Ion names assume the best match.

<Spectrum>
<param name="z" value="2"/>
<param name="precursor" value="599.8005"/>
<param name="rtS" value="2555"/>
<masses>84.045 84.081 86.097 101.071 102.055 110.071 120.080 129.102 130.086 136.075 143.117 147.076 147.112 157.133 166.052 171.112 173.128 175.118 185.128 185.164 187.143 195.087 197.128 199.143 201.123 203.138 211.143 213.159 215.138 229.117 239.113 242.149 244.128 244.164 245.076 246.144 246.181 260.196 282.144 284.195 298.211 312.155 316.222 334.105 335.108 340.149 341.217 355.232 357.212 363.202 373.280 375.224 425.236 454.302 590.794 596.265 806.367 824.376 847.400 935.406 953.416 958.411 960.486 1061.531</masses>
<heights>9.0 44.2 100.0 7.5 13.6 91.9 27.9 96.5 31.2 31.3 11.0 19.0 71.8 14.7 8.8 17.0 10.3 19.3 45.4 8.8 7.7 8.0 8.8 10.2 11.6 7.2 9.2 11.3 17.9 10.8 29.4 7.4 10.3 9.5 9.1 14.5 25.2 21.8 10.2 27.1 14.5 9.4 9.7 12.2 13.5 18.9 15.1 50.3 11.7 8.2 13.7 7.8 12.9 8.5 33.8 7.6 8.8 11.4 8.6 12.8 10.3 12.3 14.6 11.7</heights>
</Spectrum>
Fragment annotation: y1 (147.112) | y2 (246.181) | y3 (375.224) | y7 (847.400) | y8 (960.486) | y9 (1061.531) | b2 (239.113) | b5 (596.265) | b7 (824.376) | b8 (953.416) | y1-H2O (129.102) | y1-NH3 (130.086) | y3-H2O (357.212) | b7-H2O (806.367) | b8-H2O (935.406) | prec-H2O++ (590.794) | imm(E-H2O) (84.045) | imm(K-NH3) (84.081) | imm(L/I) (86.097) | imm(E) (102.055) | imm(H) (110.071)
First choice: HTLN[+0.9840]Q[+0.9840]IDEVK (confidence 99%)
Calculated mass: 1197.5877 Da
Mass error: -1.1 ppm
Share of listed intensity explained: 51%
Bond coverage: 7 of 9
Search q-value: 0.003
Measured neutral mass: 1197.586 Da
Order not fixed by the main ion series: N4-Q5, I6-D7

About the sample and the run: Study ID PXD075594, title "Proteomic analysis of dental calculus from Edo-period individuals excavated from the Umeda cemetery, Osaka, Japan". Organism: Homo sapiens. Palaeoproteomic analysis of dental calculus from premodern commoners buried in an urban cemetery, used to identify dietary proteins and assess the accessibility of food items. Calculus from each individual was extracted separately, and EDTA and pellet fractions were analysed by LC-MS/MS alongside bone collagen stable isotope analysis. Sample conditions: material: dental calculus (archaeological). Digestion enzyme: trypsin. The measurements used Q Exactive Plus as the mass spectrometer and HCD for fragmentation.